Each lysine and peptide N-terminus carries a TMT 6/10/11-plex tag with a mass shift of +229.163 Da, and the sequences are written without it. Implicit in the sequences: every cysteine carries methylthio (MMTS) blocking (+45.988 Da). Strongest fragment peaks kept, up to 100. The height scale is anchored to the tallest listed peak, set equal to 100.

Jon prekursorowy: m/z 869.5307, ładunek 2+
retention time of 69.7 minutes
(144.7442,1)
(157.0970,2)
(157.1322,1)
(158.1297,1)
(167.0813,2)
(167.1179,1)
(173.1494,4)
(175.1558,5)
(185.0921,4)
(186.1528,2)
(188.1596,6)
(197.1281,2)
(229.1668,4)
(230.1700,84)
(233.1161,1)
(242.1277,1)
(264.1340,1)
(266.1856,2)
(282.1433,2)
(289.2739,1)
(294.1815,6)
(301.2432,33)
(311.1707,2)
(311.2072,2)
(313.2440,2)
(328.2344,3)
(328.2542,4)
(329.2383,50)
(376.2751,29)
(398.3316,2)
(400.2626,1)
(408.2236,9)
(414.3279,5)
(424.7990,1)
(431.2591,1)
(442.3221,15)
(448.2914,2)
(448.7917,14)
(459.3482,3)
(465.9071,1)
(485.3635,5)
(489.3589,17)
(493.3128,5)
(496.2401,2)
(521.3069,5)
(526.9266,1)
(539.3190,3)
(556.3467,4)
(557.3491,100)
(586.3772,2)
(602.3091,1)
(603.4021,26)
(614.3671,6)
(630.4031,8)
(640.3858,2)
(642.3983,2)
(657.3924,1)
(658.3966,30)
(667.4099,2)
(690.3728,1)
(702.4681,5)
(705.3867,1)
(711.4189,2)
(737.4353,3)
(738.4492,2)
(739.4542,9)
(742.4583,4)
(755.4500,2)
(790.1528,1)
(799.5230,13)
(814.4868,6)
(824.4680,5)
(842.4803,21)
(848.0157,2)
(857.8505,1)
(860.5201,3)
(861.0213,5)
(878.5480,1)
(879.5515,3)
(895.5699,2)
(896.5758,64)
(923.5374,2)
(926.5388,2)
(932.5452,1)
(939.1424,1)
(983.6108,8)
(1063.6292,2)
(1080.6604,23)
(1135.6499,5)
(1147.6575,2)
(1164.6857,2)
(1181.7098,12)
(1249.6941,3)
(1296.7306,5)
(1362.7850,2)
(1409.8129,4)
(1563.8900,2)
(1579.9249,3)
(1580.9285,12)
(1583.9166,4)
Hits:
  VLDTPSPPVNLK (99%)
PTMs: only the fixed ones | Theoretical neutral mass: 1737.0442 Da | Precursor mass error: +1.5 ppm | Bond coverage: 11 of 11 | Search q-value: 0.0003 | Measured neutral mass: 1737.047 Da
Fragment ions: y(1) at 376.28, y(2) at 489.36, y(3) at 603.40, y(4) at 702.47, y(5) at 799.52, y(6) at 896.58, y(6) 2+ at 448.79, y(7) at 983.61, y(8) at 1080.66, y(9) at 1181.71, y(10) at 1296.73, y(11) at 1409.81, b(1) at 329.24, b(2) at 442.32, b(3) at 557.35, b(4) at 658.40, b(5) at 755.45, b(6) at 842.48, b(9) at 1135.65, b(10) at 1249.69, b(11) at 1362.79, y(3)-NH3 at 586.38, y(6)-NH3 at 879.55, y(8)-NH3 at 1063.63, y(9)-NH3 at 1164.69, b(4)-H2O at 640.39, b(5)-H2O at 737.44, b(6)-H2O at 824.47, a(1) at 301.24, a(2) at 414.33, a(4) at 630.40, a(6) at 814.49, precursor-H2O 2+ at 860.52, precursor-NH3 2+ at 861.02, PS-CO internal at 157.10, PS-H2O internal at 167.08, PS internal at 185.09, PV internal at 197.13, PSP-H2O internal at 264.13, PSP internal at 282.14, PPV internal at 294.18, PVN internal at 311.17, PPVN internal at 408.22, PPVNL internal at 521.31, whole tag at 230.17

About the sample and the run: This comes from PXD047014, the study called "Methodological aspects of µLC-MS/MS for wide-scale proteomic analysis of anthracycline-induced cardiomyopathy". Species of origin: Oryctolagus cuniculus. The sample: strain: New Zealand White; material: left ventricular myocardium; tmt channels: daunorubicin-treated and saline control, 3 animals each. The proteins were cleaved with trypsin. Run on Q Exactive, fragmented with HCD.